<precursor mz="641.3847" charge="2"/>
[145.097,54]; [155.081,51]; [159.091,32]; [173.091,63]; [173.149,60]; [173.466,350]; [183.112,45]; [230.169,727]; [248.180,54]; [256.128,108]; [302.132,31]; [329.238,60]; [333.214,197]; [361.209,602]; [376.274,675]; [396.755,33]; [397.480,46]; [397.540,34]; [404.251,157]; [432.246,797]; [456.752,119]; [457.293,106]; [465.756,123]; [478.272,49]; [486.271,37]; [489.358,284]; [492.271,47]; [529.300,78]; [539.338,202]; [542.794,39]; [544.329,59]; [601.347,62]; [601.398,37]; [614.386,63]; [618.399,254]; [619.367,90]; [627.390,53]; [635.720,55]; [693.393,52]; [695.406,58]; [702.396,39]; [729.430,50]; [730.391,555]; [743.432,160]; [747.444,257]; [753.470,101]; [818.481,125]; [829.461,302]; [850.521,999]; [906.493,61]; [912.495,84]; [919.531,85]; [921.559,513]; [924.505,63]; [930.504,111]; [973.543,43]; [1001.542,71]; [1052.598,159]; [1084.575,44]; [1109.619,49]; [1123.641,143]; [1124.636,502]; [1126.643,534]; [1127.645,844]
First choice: (+229.16)-MAPITYK(+229.16)
Estimated confidence: 0.95
Formula: C54[13C]8H102N10[15N]2O14S; Monoisotopic mass: 1280.7568 Da; Precursor mass error: -1.5 ppm; Matched intensity: 44%; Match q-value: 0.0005; Protein match: GTPase rac-like protein (CTHT_0013050, G0S1B9); Organism: Chaetomium thermophilum; Measured neutral mass: 1280.755 Da
Explained peaks: tag ion (230.17); a1 (333.21); b1 (361.21); y1 (376.27); a2 (404.25); b2 (432.25); b3 (529.30); y2 (539.34); b5 (743.43); y4 (753.47); y5 (850.52); b6 (906.49); y6 (921.56)
Likely also present: (+229.16)-VQSGEVTATAEEIK(+229.16) (3+, m/z 640.69): b2 (457.29); y2 (489.36); b3 (544.33); b4 (601.35); y3 (618.40); b5 (730.39); y4 (747.44); y5 (818.48); b6 (829.46); y6 (919.53); b7 (930.50); b8 (1001.54)

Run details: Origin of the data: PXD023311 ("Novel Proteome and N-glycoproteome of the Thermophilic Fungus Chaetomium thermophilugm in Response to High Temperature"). The sample derives from Thermochaetoides thermophila. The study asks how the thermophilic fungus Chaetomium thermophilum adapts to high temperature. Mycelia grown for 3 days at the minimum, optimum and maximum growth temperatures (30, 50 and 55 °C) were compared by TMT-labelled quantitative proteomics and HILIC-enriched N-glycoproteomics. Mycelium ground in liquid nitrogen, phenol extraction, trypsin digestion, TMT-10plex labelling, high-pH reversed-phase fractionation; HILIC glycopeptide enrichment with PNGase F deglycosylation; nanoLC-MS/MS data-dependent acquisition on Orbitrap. Sample details: strain: CGMCC 3.17990; material: mycelium; medium: CCM medium; time: 3 days growth; temperature: 30, 50 and 55 °C mixed in one TMT set; fraction: 6. Digestion of the proteins employed trypsin. Acquisition details: instrument Q Exactive Plus, fragmentation HCD.